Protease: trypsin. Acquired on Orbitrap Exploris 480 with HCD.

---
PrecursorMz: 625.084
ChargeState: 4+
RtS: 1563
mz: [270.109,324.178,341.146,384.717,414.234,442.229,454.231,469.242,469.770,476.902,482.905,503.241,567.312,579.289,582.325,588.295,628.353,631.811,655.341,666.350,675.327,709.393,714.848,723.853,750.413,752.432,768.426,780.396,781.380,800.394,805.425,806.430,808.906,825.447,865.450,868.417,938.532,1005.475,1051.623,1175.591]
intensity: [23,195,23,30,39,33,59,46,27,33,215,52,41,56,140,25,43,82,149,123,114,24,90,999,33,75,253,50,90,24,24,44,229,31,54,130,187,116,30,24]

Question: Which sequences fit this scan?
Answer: {"SVKPGDALIGLPSSGLHSN(deam)GYSLAR": "very strong"}

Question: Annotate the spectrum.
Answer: internal PGD at 270.109; internal PGDA at 341.146; b8++ at 384.717; internal PSSGL at 442.229; internal PGDAL at 454.231; b10++ at 469.770; y14+++ at 482.905; y9++ at 503.241; internal PGDALI at 567.312; y11-H2O++ at 579.289; y11++ at 588.295; y12++ at 631.811; b7+ at 655.341; y13++ at 675.327; y14-H2O++ at 714.848; y14++ at 723.853; b8-H2O+ at 750.413; b8+ at 768.426; y15++ at 780.396; y7+ at 781.380; y16-NH3++ at 800.394; y16++ at 808.906; y17++ at 865.450; y8+ at 868.417; b10+ at 938.532; y9+ at 1005.475; b11+ at 1051.623; y11+ at 1175.591

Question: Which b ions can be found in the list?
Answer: b7, b8, b10 and b11.

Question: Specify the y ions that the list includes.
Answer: y7, y8, y9, y11, y12, y13, y14, y15, y16 and y17.